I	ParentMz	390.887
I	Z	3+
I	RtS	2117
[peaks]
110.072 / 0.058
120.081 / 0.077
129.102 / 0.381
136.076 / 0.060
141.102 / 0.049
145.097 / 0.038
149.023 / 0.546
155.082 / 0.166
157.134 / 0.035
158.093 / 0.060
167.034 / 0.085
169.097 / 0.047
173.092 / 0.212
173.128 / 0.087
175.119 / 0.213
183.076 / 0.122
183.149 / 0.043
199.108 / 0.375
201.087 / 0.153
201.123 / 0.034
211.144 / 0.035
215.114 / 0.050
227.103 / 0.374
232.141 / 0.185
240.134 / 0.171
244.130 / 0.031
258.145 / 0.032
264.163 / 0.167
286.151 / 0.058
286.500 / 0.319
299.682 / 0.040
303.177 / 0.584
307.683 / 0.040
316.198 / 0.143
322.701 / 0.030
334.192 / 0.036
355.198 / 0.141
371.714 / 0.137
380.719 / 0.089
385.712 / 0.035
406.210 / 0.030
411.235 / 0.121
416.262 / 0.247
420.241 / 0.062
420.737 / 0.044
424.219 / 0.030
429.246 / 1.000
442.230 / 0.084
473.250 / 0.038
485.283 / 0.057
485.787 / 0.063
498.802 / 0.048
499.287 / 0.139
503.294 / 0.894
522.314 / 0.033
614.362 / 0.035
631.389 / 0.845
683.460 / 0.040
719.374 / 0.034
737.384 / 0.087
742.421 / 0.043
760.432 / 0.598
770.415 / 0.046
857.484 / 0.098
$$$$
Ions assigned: {"158.093": "y1-NH3", "173.092": "a2", "173.128": "internal SL-CO", "175.119": "y1", "183.076": "b2-H2O", "183.149": "internal LP-CO", "199.108": "internal PE-CO", "201.087": "b2", "201.123": "internal SL", "211.144": "internal LP", "215.114": "y2-NH3", "227.103": "internal PE", "232.141": "y2", "240.134": "internal EK-H2O", "258.145": "internal EK", "286.151": "y3-NH3", "286.500": "y8(3+)", "303.177": "y3", "307.683": "y6-NH3(2+)", "316.198": "y6(2+)", "355.198": "internal PEK", "371.714": "y7-H2O(2+)", "380.719": "y7(2+)", "416.262": "y4", "420.241": "y8-H2O(2+)", "420.737": "y8-NH3(2+)", "429.246": "y8(2+)", "442.230": "internal PEKS", "485.283": "y5-H2O", "485.787": "y9(2+)", "503.294": "y5", "614.362": "y6-NH3", "631.389": "y6", "737.384": "b7-H2O", "742.421": "y7-H2O", "760.432": "y7", "857.484": "y8"}
Likeliest peptide: EALPEKSLAGR
Assignment confidence: near certain, 99%
Mods: none | Elemental formula: C50H87N15O17 | Calculated mass: 1169.6404 Da | Explained intensity: 76% | Backbone bonds with an ion: 9 of 10 | Source protein: T-complex protein 11-like protein 2 (TCP11L2, Q8N4U5) | Position in protein: 92-102 | Neutral mass: 1169.639 Da | Stretches of unproven order: E1-A2

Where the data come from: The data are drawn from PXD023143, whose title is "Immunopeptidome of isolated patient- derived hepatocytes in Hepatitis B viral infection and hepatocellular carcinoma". The sample originates from Homo sapiens. Experimental condition: extract: HLA-I bound peptides (immunoprecipitation). Peptides analyzed as is, no protease digest. Spectra were acquired by HCD fragmentation; the instrument was Orbitrap Fusion Lumos.